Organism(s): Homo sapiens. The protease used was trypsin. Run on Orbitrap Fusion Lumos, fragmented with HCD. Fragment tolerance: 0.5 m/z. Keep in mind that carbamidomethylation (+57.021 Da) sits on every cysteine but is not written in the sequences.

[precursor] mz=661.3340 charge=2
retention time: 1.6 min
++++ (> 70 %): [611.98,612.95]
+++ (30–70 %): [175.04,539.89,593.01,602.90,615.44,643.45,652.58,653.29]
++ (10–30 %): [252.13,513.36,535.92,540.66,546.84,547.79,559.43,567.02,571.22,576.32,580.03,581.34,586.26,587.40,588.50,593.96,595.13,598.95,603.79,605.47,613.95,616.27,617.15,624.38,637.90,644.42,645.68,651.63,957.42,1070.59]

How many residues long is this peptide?
The peptide is 11 residues long.

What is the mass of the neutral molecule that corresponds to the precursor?
1320.653 Da, which is the difference m/z − 1.00728 multiplied by 2.

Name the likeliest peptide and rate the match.
1. HNLGHGHKHER (very high)

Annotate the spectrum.
175.04 y1+; 252.13 b2+; 535.92 y9++; 593.01 y10++; 652.58 precursor-H2O++; 653.29 precursor-NH3++; 957.42 y8+; 1070.59 y9+